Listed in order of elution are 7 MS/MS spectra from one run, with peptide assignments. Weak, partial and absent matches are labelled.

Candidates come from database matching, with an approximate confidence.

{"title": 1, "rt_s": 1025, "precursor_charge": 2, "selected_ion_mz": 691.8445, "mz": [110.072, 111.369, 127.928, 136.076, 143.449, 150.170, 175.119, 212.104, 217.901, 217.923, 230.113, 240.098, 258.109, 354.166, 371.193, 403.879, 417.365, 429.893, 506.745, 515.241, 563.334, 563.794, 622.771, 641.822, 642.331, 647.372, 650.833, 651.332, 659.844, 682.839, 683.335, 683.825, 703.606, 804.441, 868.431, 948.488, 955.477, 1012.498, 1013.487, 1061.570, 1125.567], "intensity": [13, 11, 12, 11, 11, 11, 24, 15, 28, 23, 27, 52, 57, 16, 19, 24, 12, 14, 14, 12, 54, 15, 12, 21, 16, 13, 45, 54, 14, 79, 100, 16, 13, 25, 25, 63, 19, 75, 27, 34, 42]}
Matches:
* QQ[Deamidated]IGSSAM[Oxidation]PYKR | 0.60
* Q[Deamidated]QIGSSAM[Oxidation]PYKR | 0.40
From protein: Adenylosuccinate lyase (ADSL, P30566)
Peak assignments (top candidate): Y immonium (136.076) | y1 (175.119) | a2 (230.113) | b2-H2O (240.098) | b2 (258.109) | b3-NH3 (354.166) | b3 (371.193) | y9²⁺ (506.745) | b5 (515.241) | y4 (563.334) | parent-CH4SO²⁺ (659.844) | parent-H2O²⁺ (682.839) | parent-NH3²⁺ (683.335) | y7-CH4SO (804.441) | y7 (868.431) | y9-CH4SO (948.488) | y8 (955.477) | y9 (1012.498) | y10-CH4SO (1061.570) | y10 (1125.567)

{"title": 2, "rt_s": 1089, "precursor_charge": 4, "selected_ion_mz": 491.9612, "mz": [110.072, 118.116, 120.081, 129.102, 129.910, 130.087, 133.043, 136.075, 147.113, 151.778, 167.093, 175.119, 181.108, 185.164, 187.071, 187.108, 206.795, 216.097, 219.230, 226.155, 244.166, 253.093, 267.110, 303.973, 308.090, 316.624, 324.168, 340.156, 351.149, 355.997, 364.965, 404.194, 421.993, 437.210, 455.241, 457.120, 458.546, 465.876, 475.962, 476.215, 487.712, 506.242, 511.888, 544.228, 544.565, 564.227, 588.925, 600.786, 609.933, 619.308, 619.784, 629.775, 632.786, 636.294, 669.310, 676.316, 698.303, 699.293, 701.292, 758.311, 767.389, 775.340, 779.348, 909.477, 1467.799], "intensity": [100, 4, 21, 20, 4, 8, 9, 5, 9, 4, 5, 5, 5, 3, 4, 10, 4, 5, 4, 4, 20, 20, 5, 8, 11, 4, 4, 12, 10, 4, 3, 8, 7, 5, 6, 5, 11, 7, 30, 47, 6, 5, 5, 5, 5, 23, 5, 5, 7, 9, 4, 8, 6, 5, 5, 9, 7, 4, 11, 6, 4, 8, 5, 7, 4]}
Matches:
* HDVM[Oxidation]AHVH[Oxidation]TFGHC[Carbamidomethyl]C[Carbamidomethyl]PK | 0.30
* HDVM[Oxidation]AH[Oxidation]VHTFGHC[Carbamidomethyl]C[Carbamidomethyl]PK | 0.05
Peak assignments (top candidate): H immonium (110.072) | F immonium (120.081) | y1-H2O (129.102) | y1-NH3 (130.087) | C(cam) immonium (133.043) | y1 (147.113) | y2-H2O (226.155) | y2 (244.166) | b2 (253.093) | a3 (324.168) | y5²⁺ (351.149) | y3 (404.194) | y11³⁺ (465.876) | parent-CH4SO⁴⁺ (475.962) | parent-CH4SO⁴⁺ isotope (476.215) | parent-NH3⁴⁺ (487.712) | y4 (564.227) | y15³⁺ (609.933) | y10²⁺ (629.775) | b11²⁺ (632.786) | y11²⁺ (698.303) | y5 (701.292) | y6 (758.311)

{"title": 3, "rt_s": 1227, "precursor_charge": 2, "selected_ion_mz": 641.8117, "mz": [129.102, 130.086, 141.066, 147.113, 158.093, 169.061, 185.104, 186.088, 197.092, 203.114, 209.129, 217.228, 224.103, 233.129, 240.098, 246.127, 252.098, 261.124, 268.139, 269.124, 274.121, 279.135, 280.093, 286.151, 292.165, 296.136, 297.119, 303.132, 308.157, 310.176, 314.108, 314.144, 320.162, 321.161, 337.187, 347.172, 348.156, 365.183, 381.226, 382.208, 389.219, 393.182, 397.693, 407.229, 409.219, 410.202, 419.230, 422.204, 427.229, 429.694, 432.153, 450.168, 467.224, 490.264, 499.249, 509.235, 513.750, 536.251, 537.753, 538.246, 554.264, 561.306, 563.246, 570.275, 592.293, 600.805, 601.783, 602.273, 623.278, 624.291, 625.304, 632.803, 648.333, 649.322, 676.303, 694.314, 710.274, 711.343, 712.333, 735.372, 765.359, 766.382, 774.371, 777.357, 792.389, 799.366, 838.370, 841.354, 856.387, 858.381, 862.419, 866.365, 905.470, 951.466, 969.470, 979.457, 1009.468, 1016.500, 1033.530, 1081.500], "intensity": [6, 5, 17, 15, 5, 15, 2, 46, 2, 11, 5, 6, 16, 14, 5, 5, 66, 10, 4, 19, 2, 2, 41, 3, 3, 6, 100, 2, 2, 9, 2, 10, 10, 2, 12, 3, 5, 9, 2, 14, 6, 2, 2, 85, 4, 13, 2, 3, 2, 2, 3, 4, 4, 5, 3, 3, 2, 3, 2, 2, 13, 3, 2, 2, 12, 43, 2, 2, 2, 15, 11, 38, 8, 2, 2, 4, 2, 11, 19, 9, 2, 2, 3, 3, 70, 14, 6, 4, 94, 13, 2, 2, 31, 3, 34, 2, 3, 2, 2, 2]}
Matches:
* [Carbamidomethyl]-QQIGSSAM[Oxidation]PYK | 0.50
Peak assignments: y1-H2O (129.102) | y1-NH3 (130.086) | y1 (147.113) | a1 (158.093) | b1 (186.088) | internal-PY-CO (233.129) | internal-PY (261.124) | a2 (286.151) | y2-H2O (292.165) | b2-H2O (296.136) | b2-NH3 (297.119) | internal-GSSA (303.132) | y2 (310.176) | b2 (314.144) | y6-NH3²⁺ (348.156) | y3-H2O (389.219) | y3 (407.229) | b3-H2O (409.219) | b3-NH3 (410.202) | b3 (427.229) | b4-NH3 (467.224) | y4-CH4SO (490.264) | y4-H2O (536.251) | y4 (554.264) | y5-CH4SO (561.306) | y5 (625.304) | parent-H2O²⁺ (632.803) | y6-CH4SO (648.333) | b7-H2O (711.343) | y6 (712.333) | y7-CH4SO (735.372) | y8-CH4SO (792.389) | y7 (799.366) | y8-H2O (838.370) | y8 (856.387) | b8-H2O (858.381) | y9-CH4SO (905.470) | y9-H2O (951.466) | y9 (969.470) | y10-CH4SO (1033.530)

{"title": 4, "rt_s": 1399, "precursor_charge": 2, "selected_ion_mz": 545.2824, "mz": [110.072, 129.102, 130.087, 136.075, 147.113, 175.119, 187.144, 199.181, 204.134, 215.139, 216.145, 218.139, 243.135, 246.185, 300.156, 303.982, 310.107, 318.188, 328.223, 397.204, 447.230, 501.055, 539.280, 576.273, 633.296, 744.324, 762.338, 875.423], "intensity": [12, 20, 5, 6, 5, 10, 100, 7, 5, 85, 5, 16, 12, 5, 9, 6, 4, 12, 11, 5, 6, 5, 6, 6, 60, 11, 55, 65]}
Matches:
* TLLEAE[Carbamidomethyl]NSR | 0.65
* TLLE[Carbamidomethyl]AENSR | 0.05
Peak assignments (top candidate): y1 (175.119) | a2 (187.144) | b2 (215.139) | internal-LE (243.135) | b3 (328.223) | y5 (633.296) | y6-H2O (744.324) | y6 (762.338) | y7 (875.423)

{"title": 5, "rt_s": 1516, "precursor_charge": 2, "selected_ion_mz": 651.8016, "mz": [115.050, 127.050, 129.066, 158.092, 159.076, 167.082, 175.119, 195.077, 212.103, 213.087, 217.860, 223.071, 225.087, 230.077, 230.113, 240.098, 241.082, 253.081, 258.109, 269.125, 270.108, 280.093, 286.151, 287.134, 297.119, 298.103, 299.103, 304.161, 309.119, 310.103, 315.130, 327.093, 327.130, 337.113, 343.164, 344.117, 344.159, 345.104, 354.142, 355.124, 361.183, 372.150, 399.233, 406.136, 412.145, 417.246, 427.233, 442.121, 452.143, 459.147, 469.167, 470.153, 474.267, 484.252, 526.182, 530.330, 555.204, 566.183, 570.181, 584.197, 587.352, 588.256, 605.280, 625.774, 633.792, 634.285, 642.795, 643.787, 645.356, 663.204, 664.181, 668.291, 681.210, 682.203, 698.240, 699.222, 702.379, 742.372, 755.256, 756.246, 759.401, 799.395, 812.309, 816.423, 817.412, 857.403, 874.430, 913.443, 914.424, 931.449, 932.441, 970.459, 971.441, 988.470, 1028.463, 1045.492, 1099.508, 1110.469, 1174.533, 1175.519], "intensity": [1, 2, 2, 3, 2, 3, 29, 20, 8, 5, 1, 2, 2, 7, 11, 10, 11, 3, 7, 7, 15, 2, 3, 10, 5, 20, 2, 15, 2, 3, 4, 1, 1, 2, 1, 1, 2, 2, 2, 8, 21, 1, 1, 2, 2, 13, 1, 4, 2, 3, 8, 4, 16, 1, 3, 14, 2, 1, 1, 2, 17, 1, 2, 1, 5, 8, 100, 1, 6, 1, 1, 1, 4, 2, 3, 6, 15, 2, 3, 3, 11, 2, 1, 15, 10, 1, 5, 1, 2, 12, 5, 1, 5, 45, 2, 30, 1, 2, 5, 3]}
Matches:
* QEGGDNDLIE[Carbamidomethyl]R | 0.45
* QEGGDND[Carbamidomethyl]LIER | 0.20
Peak assignments (top candidate): internal-GG (115.050) | y1-NH3 (158.092) | y1 (175.119) | internal-DN (230.077) | a2 (230.113) | b2-H2O (240.098) | b2-NH3 (241.082) | b2 (258.109) | a3 (287.134) | b3-H2O (297.119) | b3-NH3 (298.103) | b3 (315.130) | internal-NDL (343.164) | y2-NH3 (344.159) | internal-DND (345.104) | b4-H2O (354.142) | b4-NH3 (355.124) | y2 (361.183) | b4 (372.150) | b5-H2O (469.167) | b5-NH3 (470.153) | y3 (474.267) | b6-NH3 (584.197) | y4 (587.352) | parent-H2O²⁺ (642.795) | b7-H2O (698.240) | b7-NH3 (699.222) | y5 (702.379) | y6-NH3 (799.395) | b8-NH3 (812.309) | y6 (816.423) | y7-H2O (913.443) | y7-NH3 (914.424) | y7 (931.449) | y8-H2O (970.459) | y8-NH3 (971.441) | y8 (988.470) | y9-NH3 (1028.463) | y9 (1045.492) | b10-H2O (1110.469) | y10 (1174.533)

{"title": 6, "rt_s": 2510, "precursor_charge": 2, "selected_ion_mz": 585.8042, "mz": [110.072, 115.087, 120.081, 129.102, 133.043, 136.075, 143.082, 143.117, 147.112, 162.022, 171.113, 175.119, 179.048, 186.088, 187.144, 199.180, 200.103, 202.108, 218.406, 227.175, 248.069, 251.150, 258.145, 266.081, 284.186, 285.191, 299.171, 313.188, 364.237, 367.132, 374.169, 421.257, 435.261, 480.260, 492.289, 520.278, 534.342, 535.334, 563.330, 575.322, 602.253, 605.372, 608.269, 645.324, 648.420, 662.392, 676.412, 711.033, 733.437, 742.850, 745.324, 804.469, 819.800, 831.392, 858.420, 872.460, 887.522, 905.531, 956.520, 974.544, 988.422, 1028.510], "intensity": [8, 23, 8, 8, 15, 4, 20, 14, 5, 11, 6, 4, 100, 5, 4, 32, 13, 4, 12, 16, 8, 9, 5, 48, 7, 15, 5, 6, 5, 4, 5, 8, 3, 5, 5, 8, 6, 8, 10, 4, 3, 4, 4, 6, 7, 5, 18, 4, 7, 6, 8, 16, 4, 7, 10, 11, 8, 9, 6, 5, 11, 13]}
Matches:
* AAGIIHLGATSC[Carbamidomethyl] | 0.99
PTMs: carbamidomethylation on C12 | Formula: C49H83N15O16S | Monoisotopic mass: 1169.5863 Da | Share of listed intensity explained: 72% | Cleavages seen: 10 of 11 | From protein: Adenylosuccinate lyase (ADSL, P30566) | Order not shown by the fragments: none
Peak assignments: H immonium (110.072) | a2 (115.087) | C(cam) immonium (133.043) | b2 (143.082) | internal-GI-CO (143.117) | internal-GI (171.113) | y1 (179.048) | internal-II-CO (199.180) | b3 (200.103) | internal-II (227.175) | y2-H2O (248.069) | internal-IH (251.150) | y2 (266.081) | a4 (285.191) | b4 (313.188) | internal-IIH (364.237) | y3 (367.132) | internal-GIIH (421.257) | a6 (535.334) | b6 (563.330) | y6 (608.269) | a7 (648.420) | b7 (676.412) | b8 (733.437) | y7 (745.324) | b9 (804.469) | y8 (858.420) | b10-H2O (887.522) | b10 (905.531) | b11-H2O (974.544) | y10 (1028.510)

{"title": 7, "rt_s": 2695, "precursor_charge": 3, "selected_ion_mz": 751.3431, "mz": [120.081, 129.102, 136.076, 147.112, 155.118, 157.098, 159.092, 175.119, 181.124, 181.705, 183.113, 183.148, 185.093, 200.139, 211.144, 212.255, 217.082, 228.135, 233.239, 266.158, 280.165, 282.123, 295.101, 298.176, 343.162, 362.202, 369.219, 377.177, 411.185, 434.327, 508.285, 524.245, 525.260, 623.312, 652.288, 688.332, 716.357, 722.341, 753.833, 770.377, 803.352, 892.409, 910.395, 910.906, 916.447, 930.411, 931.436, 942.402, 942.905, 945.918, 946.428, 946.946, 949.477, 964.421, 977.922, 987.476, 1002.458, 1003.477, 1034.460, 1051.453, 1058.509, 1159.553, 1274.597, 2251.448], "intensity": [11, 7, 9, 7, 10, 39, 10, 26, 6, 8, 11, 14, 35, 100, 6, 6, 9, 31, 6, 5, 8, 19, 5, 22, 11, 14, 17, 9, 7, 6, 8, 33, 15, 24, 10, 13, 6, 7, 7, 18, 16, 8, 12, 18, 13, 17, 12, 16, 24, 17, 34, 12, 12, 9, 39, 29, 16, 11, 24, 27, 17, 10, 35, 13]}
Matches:
* SPLASRYASPEM[Dioxidation]C[Carbamidomethyl]FVFSDR | 0.90
PTMs: dioxidation on M12 and carbamidomethylation on C13 | Formula: C97H146N26O32S2 | Monoisotopic mass: 2251.0038 Da | Share of listed intensity explained: 35% | Cleavages seen: 9 of 18 | From protein: Adenylosuccinate lyase (ADSL, P30566) | Order not shown by the fragments: S1-P2, S5-M12, S17-D18
Peak assignments: F immonium (120.081) | Y immonium (136.076) | a2 (157.098) | y1 (175.119) | b2 (185.093) | b3-H2O (280.165) | b3 (298.176) | y3 (377.177) | y4 (524.245) | y5 (623.312) | y6 (770.377) | b9-NH3 (916.447) | y7 (930.411) | y15²⁺ (942.402) | y15²⁺ isotope (942.905) | y16²⁺ (977.922) | y17²⁺ (1034.460)

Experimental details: This sample is of Homo sapiens origin. Digestion was done with trypsin. The peptide ions were fragmented by HCD; the mass spectrometer was Q Exactive.